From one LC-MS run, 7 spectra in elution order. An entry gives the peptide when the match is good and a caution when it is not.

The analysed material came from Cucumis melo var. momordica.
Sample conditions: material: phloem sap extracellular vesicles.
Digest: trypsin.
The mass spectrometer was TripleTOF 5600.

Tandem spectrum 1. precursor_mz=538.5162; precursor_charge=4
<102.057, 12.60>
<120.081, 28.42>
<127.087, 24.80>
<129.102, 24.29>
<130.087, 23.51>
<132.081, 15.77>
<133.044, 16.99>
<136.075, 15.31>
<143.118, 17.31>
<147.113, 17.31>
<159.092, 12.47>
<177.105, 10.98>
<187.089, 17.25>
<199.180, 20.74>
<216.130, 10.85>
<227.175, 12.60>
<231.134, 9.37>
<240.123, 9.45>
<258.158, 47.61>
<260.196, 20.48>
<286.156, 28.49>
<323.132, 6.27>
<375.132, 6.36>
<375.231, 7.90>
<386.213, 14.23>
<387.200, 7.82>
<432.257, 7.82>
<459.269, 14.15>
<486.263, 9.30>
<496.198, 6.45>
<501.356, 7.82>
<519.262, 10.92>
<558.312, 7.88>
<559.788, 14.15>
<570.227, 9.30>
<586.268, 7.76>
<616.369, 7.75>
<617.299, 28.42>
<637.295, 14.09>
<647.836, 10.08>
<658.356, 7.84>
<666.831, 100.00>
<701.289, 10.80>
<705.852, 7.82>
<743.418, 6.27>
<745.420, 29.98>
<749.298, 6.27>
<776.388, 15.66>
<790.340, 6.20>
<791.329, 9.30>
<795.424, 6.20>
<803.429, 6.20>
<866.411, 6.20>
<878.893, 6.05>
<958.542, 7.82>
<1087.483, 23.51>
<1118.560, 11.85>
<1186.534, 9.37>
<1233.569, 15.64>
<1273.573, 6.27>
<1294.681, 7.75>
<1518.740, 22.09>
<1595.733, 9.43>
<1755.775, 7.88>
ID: no confident match

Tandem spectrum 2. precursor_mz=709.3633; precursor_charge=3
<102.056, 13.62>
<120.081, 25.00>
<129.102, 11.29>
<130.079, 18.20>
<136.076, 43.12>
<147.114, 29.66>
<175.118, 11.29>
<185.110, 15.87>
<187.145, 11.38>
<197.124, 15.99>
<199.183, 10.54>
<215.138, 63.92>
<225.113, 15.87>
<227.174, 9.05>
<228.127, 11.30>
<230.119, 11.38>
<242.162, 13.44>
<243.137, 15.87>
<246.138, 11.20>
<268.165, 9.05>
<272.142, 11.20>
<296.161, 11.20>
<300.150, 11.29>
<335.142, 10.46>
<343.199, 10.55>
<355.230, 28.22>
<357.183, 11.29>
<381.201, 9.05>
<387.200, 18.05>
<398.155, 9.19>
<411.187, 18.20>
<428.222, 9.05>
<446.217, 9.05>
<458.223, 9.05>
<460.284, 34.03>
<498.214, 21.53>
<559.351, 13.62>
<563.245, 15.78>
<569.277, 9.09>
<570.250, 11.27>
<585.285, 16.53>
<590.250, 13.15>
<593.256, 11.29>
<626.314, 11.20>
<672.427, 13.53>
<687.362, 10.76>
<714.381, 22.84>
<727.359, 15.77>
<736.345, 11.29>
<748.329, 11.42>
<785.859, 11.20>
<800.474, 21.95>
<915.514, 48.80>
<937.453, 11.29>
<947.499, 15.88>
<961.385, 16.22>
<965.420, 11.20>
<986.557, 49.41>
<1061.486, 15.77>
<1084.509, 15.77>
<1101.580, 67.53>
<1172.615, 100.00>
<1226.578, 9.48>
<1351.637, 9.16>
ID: no peptide assigned

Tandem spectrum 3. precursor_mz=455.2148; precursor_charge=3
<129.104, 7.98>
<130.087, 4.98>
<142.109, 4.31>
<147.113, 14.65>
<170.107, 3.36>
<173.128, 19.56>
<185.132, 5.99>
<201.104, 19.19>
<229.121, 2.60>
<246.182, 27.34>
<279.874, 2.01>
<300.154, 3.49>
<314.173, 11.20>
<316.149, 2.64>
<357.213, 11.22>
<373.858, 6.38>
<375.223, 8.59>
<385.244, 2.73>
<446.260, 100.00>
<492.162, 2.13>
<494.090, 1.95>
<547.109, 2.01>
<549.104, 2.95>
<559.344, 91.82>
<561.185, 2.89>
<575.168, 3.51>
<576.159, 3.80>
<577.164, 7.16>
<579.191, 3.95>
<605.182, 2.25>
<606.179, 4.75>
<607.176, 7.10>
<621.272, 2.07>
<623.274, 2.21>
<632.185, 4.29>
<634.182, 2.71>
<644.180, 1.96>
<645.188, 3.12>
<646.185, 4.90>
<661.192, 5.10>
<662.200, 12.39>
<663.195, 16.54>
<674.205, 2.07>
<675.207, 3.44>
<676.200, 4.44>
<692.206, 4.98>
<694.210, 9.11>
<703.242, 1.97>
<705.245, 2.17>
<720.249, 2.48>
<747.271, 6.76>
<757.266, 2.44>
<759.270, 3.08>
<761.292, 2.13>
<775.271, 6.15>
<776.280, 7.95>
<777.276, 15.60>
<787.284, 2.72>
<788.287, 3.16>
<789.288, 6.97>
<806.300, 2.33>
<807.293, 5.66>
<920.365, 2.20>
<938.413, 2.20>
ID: unknown

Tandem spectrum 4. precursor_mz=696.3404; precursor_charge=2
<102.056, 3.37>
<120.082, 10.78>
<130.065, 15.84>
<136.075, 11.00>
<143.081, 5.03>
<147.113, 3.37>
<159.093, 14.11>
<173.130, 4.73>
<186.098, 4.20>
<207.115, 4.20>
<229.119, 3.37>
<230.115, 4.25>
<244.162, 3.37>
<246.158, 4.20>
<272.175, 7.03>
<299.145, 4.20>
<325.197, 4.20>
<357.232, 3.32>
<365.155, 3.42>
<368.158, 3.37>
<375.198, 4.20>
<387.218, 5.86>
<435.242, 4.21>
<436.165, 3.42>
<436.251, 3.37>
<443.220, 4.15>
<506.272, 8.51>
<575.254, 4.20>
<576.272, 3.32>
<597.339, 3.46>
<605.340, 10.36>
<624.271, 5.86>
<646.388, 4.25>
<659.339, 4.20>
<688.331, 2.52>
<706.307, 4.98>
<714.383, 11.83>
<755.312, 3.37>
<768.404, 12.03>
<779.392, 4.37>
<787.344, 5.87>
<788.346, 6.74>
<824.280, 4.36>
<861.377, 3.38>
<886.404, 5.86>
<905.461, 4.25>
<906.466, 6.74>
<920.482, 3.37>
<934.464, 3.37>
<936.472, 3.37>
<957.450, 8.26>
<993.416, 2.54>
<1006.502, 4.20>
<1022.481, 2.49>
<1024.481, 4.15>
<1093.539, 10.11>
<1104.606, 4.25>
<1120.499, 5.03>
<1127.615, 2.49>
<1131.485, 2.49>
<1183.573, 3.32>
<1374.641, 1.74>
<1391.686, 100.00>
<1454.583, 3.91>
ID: unidentified

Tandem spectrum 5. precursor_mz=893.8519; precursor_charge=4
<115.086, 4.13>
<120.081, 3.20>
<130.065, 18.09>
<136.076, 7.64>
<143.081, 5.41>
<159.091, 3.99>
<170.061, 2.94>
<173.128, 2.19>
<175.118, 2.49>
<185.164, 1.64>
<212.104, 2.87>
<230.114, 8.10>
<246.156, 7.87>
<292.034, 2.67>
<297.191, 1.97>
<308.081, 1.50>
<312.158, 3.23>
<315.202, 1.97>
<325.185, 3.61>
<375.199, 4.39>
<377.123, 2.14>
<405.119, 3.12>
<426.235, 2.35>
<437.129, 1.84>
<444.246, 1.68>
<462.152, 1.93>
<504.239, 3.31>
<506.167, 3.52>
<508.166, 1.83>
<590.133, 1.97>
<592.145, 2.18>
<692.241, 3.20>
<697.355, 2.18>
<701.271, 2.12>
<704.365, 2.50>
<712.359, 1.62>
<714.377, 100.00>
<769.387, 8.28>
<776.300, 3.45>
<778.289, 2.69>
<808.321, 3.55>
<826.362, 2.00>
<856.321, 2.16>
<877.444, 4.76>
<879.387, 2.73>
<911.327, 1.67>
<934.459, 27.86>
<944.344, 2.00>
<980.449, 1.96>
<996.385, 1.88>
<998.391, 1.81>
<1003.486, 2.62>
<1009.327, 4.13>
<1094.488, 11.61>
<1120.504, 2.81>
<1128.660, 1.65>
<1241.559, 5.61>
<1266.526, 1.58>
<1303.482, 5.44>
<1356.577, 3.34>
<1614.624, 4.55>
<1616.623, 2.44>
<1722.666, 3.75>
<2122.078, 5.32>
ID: no confident match

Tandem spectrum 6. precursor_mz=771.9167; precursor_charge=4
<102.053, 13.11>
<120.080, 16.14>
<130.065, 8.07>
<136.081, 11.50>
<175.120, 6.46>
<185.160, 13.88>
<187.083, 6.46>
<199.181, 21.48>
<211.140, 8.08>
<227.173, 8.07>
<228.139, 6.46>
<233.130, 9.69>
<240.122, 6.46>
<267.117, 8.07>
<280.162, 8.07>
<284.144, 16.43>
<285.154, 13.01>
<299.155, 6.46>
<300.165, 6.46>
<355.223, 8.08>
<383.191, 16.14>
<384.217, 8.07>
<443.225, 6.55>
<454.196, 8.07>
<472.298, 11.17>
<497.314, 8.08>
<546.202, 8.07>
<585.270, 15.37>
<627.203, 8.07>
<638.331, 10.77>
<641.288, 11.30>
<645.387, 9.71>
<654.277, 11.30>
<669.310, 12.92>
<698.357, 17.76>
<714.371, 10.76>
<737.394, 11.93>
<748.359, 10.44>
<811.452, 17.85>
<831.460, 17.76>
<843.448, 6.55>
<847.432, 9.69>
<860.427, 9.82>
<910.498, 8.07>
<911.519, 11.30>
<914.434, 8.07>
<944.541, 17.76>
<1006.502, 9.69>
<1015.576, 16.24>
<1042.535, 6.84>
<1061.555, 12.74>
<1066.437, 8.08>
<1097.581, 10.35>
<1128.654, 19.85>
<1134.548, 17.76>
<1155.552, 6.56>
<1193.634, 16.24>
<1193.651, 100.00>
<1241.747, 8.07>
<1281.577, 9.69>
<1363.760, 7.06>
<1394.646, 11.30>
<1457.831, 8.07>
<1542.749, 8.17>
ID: unassigned

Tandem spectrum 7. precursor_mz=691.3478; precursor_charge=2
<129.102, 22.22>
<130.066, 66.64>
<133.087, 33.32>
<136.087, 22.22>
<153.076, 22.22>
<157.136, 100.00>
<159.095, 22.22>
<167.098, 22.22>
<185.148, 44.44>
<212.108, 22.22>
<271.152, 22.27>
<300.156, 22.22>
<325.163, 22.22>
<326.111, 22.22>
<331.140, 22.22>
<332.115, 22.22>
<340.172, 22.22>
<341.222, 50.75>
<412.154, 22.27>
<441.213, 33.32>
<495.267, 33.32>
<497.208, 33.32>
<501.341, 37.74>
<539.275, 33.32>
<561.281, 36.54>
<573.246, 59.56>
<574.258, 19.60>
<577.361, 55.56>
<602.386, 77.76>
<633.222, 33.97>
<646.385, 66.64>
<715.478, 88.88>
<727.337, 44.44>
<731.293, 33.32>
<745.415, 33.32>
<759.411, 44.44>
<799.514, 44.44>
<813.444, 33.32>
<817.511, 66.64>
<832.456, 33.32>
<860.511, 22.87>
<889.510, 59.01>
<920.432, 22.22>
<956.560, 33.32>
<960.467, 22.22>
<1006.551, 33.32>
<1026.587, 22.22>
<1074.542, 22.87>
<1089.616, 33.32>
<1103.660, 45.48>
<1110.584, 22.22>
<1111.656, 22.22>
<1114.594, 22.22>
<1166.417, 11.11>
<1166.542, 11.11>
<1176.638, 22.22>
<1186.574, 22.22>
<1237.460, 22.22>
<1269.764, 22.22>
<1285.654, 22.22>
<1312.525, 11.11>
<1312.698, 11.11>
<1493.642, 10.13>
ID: not identified